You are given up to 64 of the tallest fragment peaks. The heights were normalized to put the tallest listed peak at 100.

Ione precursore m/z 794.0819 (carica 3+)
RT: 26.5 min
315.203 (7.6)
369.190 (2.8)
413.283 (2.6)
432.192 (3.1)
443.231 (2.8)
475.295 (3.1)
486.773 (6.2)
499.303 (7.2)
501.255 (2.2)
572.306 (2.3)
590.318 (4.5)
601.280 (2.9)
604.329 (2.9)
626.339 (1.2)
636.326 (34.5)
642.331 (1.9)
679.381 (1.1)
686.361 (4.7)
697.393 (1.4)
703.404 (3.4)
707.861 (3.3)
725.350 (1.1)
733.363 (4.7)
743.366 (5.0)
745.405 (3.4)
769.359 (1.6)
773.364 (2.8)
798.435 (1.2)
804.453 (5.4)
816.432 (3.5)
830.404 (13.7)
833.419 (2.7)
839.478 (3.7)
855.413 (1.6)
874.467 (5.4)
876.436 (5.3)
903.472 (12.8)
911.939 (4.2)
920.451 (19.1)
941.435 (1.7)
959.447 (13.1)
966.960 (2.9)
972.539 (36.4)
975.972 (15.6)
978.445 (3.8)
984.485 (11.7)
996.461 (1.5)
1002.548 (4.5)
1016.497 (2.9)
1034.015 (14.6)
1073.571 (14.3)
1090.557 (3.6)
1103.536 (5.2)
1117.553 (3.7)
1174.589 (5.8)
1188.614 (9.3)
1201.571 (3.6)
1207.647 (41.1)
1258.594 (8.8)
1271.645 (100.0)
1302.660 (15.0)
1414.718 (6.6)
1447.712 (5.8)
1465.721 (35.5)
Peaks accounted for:
| m/z | ion |
|---|---|
| 475.295 | y(4)+ |
| 590.318 | y(5)+ |
| 703.404 | y(6)+ |
| 804.453 | y(7)+ |
| 972.539 | y(9)+ |
| 486.773 | y(9)++ |
| 1073.571 | y(10)+ |
| 1188.614 | y(11)+ |
| 1302.660 | y(12)+ |
| 1465.721 | y(13)+ |
| 733.363 | y(13)++ |
| 833.419 | y(15)++ |
| 920.451 | y(17)++ |
| 984.485 | y(18)++ |
| 1034.015 | y(19)++ |
| 1090.557 | y(20)++ |
| 413.283 | b(4)+ |
| 816.432 | b(8)+ |
| 1117.553 | b(21)++ |
| 572.306 | y(5)-H2O+ |
| 686.361 | y(6)-NH3+ |
| 1447.712 | y(13)-H2O+ |
| 911.939 | y(17)-NH3++ |
| 975.972 | y(18)-NH3++ |
| 697.393 | b(7)-H2O+ |
| 798.435 | b(8)-H2O+ |
| 1174.589 | b(11)-H2O+ |
Potential peptides:
  VTIVQSSTVYNDTPATIDKAEK (prob. 85%)
  VTIVQSSTVYNDTPATLDKAEK (prob. 15%)
Mass alone cannot separate the I and L versions.
Modified residues: none | Calculated mass: 2379.2169 Da | Error: +2.9 ppm | Explained intensity: 42% | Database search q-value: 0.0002 | Precursor neutral mass: 2379.224 Da
Apparently also in the isolation window: NTVPGDVSAM[Oxidation]VPGGIR, 2+, precursor 793.41. Ions: y(5)+ 499.303, y(7)+ 745.405, y(9)+ 903.472, y(10)+ 1002.548, y(13)+ 1271.645

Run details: The sample was obtained from Arabidopsis thaliana. Conditions of this sample: material: rosette leaf, StrepTactin affinity eluate. The enzyme used for digestion was trypsin. The instrument used was Q Exactive.